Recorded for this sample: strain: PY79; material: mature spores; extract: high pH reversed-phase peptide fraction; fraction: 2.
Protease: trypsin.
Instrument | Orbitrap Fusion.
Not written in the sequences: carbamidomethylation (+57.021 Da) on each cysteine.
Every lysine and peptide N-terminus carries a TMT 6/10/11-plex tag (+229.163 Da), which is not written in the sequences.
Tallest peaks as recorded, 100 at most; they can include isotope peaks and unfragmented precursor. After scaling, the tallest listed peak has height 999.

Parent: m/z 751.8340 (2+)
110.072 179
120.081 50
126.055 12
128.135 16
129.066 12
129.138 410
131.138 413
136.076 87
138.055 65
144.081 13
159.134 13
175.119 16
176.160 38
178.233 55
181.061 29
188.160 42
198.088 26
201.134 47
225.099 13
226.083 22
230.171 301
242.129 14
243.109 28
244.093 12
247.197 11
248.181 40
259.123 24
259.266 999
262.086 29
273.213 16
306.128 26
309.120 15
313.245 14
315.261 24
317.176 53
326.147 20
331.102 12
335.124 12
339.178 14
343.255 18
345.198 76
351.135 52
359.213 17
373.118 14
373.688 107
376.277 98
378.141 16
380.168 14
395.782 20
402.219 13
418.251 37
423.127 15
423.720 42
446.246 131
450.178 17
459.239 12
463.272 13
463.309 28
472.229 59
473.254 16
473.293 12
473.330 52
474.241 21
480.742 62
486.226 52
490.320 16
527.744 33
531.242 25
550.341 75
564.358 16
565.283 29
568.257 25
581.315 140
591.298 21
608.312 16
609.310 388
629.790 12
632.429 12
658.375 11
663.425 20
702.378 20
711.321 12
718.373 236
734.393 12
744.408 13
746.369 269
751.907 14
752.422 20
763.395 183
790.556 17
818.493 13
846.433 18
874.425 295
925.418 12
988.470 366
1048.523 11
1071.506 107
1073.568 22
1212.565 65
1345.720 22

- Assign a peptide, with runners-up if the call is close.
  DTYHQNM[Oxidation]WY, 0.98

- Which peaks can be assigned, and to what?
  immonium H: 110.072
reporter ion: 128.135
reporter ion: 129.138
reporter ion: 131.138
immonium Y: 136.076
intact tag: 230.171
b1: 345.198
b4 2+: 373.688
HQN internal: 380.168
a2: 418.251
b2: 446.246
b6-NH3 2+: 486.226
b7 2+: 568.257
a3: 581.315
b3-H2O: 591.298
b3: 609.310
a4: 718.373
b4: 746.369
a5: 846.433
b5: 874.425
b6: 988.470
b7-CH4SO: 1071.506

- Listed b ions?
  b1, b2, b3, b4, b5, b6 and b7.

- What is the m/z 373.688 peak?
  m/z 373.688 is assigned as b4 2+, that is, the first 4 residues (DTYH), charge 2+.